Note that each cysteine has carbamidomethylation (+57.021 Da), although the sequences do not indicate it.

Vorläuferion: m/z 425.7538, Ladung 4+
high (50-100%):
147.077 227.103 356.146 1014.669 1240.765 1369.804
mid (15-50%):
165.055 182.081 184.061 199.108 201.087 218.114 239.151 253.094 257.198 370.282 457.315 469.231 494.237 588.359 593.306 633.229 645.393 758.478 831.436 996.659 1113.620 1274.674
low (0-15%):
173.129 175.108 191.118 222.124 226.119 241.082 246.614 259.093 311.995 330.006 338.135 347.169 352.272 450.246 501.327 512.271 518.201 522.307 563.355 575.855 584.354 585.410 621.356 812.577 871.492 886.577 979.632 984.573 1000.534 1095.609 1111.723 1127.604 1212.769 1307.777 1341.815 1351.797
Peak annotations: {"147.077": "y1", "201.087": "y2-NH3", "218.114": "y2", "257.198": "b2", "338.135": "int. PEE-H2O", "352.272": "b3-H2O", "356.146": "int. PEE", "370.282": "b3", "457.315": "b4", "469.231": "int. PEEI", "585.410": "b5", "812.577": "b7", "996.659": "b9-H2O", "1014.669": "b9", "1111.723": "b10", "1212.769": "a11", "1240.765": "b11", "1341.815": "a12", "1351.797": "b12-H2O", "1369.804": "b12"}
Ranking: {"KKISKKVTTPEEIAQ": "99%"}
Calculated mass: 1698.9880 Da
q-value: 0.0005
Source protein: Chaperonin homolog Hsp-60, mitochondrial (hsp-60, P50140)
Residues: 147-161
Organism: Caenorhabditis elegans
Specificity: one end was not made by the enzyme

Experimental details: Organism: Caenorhabditis elegans. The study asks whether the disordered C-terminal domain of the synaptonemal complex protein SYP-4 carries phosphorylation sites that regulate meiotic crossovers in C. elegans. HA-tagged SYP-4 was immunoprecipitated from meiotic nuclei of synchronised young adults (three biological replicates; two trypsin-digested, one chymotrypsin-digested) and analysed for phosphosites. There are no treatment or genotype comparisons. Digested with chymotrypsin.